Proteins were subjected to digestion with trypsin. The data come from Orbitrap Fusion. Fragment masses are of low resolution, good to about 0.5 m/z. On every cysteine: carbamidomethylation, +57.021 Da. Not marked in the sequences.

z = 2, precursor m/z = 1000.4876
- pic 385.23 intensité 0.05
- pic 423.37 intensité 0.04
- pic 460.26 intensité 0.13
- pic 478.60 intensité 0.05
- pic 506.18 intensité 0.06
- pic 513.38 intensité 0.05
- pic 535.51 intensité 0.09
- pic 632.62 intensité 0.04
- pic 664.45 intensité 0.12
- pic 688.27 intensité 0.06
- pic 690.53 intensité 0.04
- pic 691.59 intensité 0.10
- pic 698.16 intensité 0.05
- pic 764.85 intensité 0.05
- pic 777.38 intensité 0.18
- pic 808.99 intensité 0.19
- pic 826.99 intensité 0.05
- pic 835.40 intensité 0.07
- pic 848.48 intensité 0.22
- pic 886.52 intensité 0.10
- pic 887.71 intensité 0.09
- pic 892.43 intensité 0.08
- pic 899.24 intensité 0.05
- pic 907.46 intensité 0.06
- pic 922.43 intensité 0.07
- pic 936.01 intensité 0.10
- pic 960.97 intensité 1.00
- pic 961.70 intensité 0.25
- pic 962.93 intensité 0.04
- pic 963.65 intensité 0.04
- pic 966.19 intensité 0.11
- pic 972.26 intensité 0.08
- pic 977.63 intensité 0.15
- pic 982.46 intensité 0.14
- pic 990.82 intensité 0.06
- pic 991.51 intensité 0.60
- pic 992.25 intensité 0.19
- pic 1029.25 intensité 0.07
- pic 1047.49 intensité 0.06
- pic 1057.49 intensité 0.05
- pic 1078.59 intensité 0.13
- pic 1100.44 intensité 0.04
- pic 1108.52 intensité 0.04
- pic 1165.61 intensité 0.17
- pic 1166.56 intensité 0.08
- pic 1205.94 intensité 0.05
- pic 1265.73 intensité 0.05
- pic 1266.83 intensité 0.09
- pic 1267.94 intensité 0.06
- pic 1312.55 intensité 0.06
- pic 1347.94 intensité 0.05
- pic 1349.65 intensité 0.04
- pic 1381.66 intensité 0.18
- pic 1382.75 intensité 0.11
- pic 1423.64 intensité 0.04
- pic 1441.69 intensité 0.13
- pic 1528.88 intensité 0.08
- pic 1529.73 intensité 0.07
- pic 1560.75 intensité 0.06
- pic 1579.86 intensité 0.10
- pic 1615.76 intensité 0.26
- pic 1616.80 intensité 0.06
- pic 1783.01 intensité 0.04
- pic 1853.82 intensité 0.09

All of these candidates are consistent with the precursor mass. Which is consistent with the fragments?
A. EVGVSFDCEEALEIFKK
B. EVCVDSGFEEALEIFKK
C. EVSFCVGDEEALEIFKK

A, which is EVGVSFDCEEALEIFKK.

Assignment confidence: very high
Explained peaks: 385.23: b4; 535.51: y4; 664.45: y5; 691.59: y11^2+; 764.85: y12^2+; 777.38: y6; 848.48: y7; 886.52: y15^2+; 936.01: y16^2+; 977.63: y8; 991.51: p-H2O^2+; 992.25: p-NH3^2+; 1266.83: y10; 1267.94: y10 M+1; 1381.66: y11; 1382.75: y11 M+1; 1528.88: y12; 1529.73: y12 M+1; 1560.75: b14-H2O; 1615.76: y13; 1616.80: y13 M+1; 1853.82: b16